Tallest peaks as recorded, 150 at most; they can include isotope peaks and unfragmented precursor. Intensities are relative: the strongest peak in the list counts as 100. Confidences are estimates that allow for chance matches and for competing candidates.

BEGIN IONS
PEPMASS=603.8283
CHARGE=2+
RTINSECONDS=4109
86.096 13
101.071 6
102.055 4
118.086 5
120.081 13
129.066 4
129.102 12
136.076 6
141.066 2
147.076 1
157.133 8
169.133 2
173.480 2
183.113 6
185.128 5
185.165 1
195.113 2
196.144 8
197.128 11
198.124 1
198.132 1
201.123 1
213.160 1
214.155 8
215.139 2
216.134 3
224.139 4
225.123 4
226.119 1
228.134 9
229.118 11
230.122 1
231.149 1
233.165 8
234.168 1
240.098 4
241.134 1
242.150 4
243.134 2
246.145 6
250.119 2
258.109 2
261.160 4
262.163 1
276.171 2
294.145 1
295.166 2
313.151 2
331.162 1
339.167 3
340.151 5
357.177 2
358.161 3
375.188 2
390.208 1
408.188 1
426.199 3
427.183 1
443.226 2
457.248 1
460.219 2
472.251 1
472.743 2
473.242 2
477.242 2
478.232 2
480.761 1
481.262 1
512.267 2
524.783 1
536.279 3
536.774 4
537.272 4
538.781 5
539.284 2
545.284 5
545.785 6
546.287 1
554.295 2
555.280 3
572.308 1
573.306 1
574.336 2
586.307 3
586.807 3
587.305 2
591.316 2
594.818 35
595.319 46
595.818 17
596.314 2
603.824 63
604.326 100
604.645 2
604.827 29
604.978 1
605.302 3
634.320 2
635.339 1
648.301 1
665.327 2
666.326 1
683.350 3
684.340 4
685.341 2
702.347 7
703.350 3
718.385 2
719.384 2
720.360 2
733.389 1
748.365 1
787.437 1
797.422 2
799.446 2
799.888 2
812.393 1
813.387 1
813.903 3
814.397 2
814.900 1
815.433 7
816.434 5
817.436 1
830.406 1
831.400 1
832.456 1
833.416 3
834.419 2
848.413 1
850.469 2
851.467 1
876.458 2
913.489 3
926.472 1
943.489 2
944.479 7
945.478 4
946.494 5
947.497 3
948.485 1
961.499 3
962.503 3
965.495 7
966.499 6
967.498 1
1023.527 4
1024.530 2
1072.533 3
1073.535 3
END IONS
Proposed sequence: QLDSKFLEQV
Posterior probability: 90%
PTMs: none
Mass error: +10.6 ppm
Share of listed intensity explained: 56%
Backbone bonds with an ion: 6 of 9
Identified fragments: 86.096 [imm. L/I], 101.071 [a1+], 102.055 [imm. E], 118.086 [y1+], 120.081 [imm. F], 198.124 [internal-SK-H2O], 214.155 [a2+], 215.139 [internal-LE-CO], 216.134 [internal-SK], 224.139 [b2-H2O+], 225.123 [b2-NH3+], 228.134 [y2-H2O+], 229.118 [y2-NH3+], 230.122 [y2-NH3+ iso1], 233.165 [internal-FL-CO], 234.168 [internal-FL-CO iso1], 240.098 [internal-EQ-H2O], 242.150 [b2+], 243.134 [internal-LE], 246.145 [y2+], 258.109 [internal-EQ], 261.160 [internal-FL], 262.163 [internal-FL iso1], 276.171 [internal-KF], 313.151 [internal-DSK-H2O], 331.162 [internal-DSK], 339.167 [b3-H2O+], 340.151 [b3-NH3+], 357.177 [b3+], 358.161 [y3-NH3+], 375.188 [y3+], 426.199 [b4-H2O+], 427.183 [b4-NH3+], 472.251 [b8-H2O++], 472.743 [b8-NH3++], 473.242 [b8-NH3++ iso1], 478.232 [internal-DSKF], 536.279 [b9-H2O++], 536.774 [b9-NH3++], 537.272 [b9-NH3++ iso1], 545.284 [b9++], 545.785 [b9++ iso1], 546.287 [b9++ iso2], 554.295 [b5-H2O+], 555.280 [b5-NH3+], 572.308 [b5+], 594.818 [precursor-H2O++], 595.319 [precursor-H2O++ iso1], 595.818 [precursor-H2O++ iso2], 596.314 [precursor-H2O++ iso3], 603.824 [precursor++], 635.339 [y5+], 702.347 [b6-NH3+], 703.350 [b6-NH3+ iso1], 815.433 [b7-NH3+], 816.434 [b7-NH3+ iso1], 817.436 [b7-NH3+ iso2], 832.456 [b7+], 850.469 [y7+], 851.467 [y7+ iso1], 943.489 [b8-H2O+], 944.479 [b8-NH3+], 945.478 [b8-NH3+ iso1], 961.499 [b8+], 962.503 [b8+ iso1], 965.495 [y8+], 966.499 [y8+ iso1], 967.498 [y8+ iso2], 1072.533 [b9-NH3+], 1073.535 [b9-NH3+ iso1]

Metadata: Species: Homo sapiens. Recorded for this sample: run type: fraction series; strain: SK-N-MC expressing HLA-A*02:01; material: cells; health: Ewing sarcoma; treatment: interferon gamma; dose: 100 IU/mL; time: 24 h; extract: HLA class I peptides (bb7.2 immunoprecipitation); fraction: 3. The workflow contained no protease digestion step. How were the spectra acquired? On Orbitrap Fusion, using HCD.